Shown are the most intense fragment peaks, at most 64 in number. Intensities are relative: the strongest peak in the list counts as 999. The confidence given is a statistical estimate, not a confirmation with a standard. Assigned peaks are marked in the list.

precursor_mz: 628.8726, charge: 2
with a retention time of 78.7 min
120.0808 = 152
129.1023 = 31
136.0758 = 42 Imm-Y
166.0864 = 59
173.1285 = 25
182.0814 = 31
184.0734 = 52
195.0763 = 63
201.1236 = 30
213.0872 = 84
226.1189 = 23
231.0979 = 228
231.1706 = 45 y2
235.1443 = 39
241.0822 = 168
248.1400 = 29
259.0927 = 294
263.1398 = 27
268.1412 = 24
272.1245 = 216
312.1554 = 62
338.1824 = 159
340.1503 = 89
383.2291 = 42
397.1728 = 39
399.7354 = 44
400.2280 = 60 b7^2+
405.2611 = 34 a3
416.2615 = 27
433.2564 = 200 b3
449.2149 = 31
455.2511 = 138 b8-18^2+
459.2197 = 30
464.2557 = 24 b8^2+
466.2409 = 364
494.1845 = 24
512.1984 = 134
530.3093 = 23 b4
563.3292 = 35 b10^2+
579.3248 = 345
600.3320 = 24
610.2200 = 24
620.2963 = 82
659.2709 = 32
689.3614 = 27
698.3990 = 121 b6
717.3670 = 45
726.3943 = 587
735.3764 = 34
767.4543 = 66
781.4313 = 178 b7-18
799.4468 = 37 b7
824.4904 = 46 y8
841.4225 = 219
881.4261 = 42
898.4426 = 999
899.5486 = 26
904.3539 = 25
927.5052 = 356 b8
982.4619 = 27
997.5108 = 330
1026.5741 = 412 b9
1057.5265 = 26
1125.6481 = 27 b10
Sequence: RYLPPATQVVL 99%
Modifications: none
Elemental formula: C59H97N15O15
Precursor error: +1.4 ppm
Species: Homo sapiens
Observed mass: 1255.731 Da
Order not shown by the fragments: R1-L3, P5-A6
Probably mixed in: EEVGDFIQRY [z=2] - y1 182.0814, b2 259.0927, y2 338.1824, y3 466.2409, y4 579.3248, y5 726.3943, y6 841.4225, y7 898.4426, y8 997.5108

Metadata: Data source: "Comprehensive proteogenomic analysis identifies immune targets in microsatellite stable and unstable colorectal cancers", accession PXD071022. The origin of the sample is Homo sapiens. Sample conditions: material: primary tumor tissue (sigmoid colon); clinical group: colon adenocarcinoma; extract: HLA class I peptides (W6/32 immunoprecipitation). No protease was used to prepare these peptides. Instrument | Orbitrap Ascend.